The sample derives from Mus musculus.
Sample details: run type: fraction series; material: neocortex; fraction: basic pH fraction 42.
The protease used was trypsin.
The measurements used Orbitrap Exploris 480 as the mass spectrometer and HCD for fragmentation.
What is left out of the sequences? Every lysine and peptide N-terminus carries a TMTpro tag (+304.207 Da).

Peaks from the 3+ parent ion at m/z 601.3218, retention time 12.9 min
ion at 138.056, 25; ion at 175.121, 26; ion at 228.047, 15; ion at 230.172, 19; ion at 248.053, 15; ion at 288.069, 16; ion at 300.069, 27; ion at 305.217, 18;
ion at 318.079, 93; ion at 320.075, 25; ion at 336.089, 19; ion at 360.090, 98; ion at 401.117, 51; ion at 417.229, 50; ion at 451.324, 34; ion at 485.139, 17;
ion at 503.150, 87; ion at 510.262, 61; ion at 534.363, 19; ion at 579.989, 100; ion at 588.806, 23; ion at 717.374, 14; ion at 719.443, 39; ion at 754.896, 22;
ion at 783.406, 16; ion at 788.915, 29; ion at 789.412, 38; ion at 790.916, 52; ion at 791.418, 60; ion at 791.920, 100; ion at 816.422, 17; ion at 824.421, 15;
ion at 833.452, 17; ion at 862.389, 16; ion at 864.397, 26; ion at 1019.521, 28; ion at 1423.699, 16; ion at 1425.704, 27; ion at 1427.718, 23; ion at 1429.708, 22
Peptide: ERQDADGQM(+15.99)K
How sure: probable
Alternative assignments: none found
Mods: oxidation on M9; Elemental formula: C61[13C]14H126N18[15N]4O26S; Mass error: +8.3 ppm; Explained intensity: 27%; Backbone bonds with an ion: 3 of 9; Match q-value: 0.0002; Protein's organism: Mus musculus; Observed mass: 1800.944 Da; Order taken from the database: E1-D4, A5-D6, G7-M9
Assigned peaks:
ion at 138.056, 25 "none"; ion at 175.121, 26 "none"; ion at 228.047, 15 "none"; ion at 230.172, 19 "none"; ion at 248.053, 15 "none"; ion at 288.069, 16 "none"; ion at 300.069, 27 "none"; ion at 305.217, 18 "cleaved tag";
ion at 318.079, 93 "none"; ion at 320.075, 25 "none"; ion at 336.089, 19 "none"; ion at 360.090, 98 "none"; ion at 401.117, 51 "none"; ion at 417.229, 50 "b4 2+"; ion at 451.324, 34 "y1"; ion at 485.139, 17 "none";
ion at 503.150, 87 "none"; ion at 510.262, 61 "b6 2+"; ion at 534.363, 19 "y2-CH4SO"; ion at 579.989, 100 "p-CH4SO 3+"; ion at 588.806, 23 "none"; ion at 717.374, 14 "none"; ion at 719.443, 39 "y4-CH4SO"; ion at 754.896, 22 "none";
ion at 783.406, 16 "none"; ion at 788.915, 29 "none"; ion at 789.412, 38 "none"; ion at 790.916, 52 "none"; ion at 791.418, 60 "none"; ion at 791.920, 100 "none"; ion at 816.422, 17 "b4-NH3"; ion at 824.421, 15 "none";
ion at 833.452, 17 "b4"; ion at 862.389, 16 "none"; ion at 864.397, 26 "none"; ion at 1019.521, 28 "b6"; ion at 1423.699, 16 "none"; ion at 1425.704, 27 "none"; ion at 1427.718, 23 "none"; ion at 1429.708, 22 "none"